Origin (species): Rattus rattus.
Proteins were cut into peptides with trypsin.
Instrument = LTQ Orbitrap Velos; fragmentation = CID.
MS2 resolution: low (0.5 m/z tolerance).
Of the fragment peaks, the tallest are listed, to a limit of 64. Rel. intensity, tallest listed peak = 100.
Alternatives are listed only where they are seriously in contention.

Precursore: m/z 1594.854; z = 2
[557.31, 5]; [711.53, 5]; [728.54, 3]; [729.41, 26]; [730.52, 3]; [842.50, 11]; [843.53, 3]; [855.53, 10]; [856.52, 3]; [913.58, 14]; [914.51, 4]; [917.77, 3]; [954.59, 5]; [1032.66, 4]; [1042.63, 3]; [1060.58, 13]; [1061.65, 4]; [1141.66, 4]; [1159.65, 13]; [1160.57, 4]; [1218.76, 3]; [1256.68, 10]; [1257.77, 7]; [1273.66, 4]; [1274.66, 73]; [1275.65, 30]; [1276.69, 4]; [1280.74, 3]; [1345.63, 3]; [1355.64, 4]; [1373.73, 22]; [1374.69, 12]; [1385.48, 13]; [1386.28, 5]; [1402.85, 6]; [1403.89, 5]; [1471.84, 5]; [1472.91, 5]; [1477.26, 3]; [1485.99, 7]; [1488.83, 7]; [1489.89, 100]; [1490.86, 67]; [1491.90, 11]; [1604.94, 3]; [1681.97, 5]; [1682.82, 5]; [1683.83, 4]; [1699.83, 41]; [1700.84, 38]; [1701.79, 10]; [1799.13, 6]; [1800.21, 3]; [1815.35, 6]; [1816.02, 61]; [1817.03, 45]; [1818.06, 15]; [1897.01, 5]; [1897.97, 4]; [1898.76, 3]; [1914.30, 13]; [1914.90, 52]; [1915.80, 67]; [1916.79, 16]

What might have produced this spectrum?
(itraq8)-DHGDLAFVDVPNDSPFQIVK(itraq8)NPR
Reliability: high

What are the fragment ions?
ion	m/z
b2	557.31
b4	729.41
b4 13C	730.52
b5	842.50
b5 13C	843.53
b6	913.58
b6 13C	914.51
y5	917.77
a7	1032.66
b7-18	1042.63
b7	1060.58
b7 13C	1061.65
b8-18	1141.66
b8	1159.65
b8 13C	1160.57
b9-18	1256.68
b9-18 13C	1257.77
b9	1274.66
b9 13C	1275.65
b10-18	1355.64
b10	1373.73
b10 13C	1374.69
y22^2	1385.48
y9	1402.85
y9 13C	1403.89
y10-18	1471.84
y10-17	1472.91
y10	1489.89
y10 13C	1490.86
y11	1604.94
b13-18	1681.97
b13	1699.83
b13 13C	1700.84
y13	1816.02
y13 13C	1817.03
y14-18	1897.01
y14	1914.90
y14 13C	1915.80

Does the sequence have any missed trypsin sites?
1 in total, after K20.